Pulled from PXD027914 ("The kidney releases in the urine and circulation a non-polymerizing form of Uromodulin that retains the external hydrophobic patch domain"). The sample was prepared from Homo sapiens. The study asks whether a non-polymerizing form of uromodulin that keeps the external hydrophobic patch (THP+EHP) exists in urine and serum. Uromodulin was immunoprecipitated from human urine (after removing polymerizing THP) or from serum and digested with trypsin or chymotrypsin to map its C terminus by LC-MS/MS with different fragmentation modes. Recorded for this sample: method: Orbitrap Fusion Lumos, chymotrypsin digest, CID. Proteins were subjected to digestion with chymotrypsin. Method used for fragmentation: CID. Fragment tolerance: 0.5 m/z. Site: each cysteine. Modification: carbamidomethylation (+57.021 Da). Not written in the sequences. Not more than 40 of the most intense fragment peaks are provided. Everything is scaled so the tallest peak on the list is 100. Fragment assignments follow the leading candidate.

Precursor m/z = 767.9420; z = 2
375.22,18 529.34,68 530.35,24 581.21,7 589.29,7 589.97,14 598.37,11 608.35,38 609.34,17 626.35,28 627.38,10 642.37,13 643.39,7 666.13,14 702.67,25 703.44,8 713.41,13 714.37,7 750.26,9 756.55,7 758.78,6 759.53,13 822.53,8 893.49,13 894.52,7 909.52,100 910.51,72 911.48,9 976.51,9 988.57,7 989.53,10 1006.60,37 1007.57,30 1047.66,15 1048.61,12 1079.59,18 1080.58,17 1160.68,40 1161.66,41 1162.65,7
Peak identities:
mz,ion
529.34,y4
642.37,y5
713.41,y6
909.52,y8
1079.59,y10
626.35,b7
822.53,b9
893.49,b10
1006.60,b11
666.13,b14++
608.35,b7-H2O
988.57,b11-H2O
598.37,a7
530.35,y4 isotope
609.34,b7-H2O isotope
627.38,b7 isotope
643.39,y5 isotope
714.37,y6 isotope
894.52,b10 isotope
910.51,y8 isotope
1007.57,b11 isotope
Best candidate: VGEGLGLPVALPARW 90%
PTMs: none | Mass error: +1.8 ppm | Matched intensity: 66% | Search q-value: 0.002 | Measured neutral mass: 1533.869 Da